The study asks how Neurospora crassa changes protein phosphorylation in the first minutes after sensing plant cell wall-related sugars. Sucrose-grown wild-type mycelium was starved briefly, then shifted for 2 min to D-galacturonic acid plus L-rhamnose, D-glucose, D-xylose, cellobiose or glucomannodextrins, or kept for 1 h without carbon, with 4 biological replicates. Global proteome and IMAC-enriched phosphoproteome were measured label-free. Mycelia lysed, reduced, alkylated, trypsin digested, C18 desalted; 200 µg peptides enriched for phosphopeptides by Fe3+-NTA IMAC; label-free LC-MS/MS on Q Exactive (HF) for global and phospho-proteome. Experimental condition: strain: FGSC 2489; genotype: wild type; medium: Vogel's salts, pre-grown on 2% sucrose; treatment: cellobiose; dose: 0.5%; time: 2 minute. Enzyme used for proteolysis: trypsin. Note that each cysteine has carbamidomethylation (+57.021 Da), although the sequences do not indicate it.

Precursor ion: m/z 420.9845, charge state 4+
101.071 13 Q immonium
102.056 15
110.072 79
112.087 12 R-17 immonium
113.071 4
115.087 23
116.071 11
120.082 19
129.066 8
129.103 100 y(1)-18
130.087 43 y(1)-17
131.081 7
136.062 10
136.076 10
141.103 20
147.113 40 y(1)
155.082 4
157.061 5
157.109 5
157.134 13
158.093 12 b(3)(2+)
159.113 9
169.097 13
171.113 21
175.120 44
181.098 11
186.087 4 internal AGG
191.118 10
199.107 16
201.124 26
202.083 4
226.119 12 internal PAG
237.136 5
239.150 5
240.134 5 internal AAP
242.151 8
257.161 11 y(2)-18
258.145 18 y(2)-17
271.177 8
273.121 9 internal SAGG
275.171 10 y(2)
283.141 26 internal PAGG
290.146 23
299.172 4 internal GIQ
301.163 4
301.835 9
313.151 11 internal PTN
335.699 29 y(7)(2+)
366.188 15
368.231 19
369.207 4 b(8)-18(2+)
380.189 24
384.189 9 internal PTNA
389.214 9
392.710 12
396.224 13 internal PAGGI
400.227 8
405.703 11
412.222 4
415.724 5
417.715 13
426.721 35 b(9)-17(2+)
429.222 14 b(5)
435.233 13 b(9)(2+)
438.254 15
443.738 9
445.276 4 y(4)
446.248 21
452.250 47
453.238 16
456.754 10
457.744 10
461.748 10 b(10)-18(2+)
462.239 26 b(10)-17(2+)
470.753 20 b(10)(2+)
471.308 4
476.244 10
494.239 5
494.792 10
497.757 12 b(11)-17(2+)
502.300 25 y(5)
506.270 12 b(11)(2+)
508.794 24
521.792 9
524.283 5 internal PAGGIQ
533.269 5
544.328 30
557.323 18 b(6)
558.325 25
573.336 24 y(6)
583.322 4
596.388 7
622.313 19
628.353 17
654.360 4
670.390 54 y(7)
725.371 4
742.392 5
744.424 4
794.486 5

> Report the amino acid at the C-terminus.
Residue: lysine (K).

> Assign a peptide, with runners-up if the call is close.
RSAGGKPTNAAPAGGIQK
Confidence: confident, 99%
Alternatives: none

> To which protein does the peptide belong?
RNA binding domain-containing protein (NCU01793, Q1K554), residues 30 to 47.

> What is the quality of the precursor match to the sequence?
Error in ppm: +1.3 (calculated m/z 420.9840).

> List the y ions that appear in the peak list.
y1, y2, y4, y5, y6 and y7.

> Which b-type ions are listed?
b3, b5, b6, b9, b10 and b11.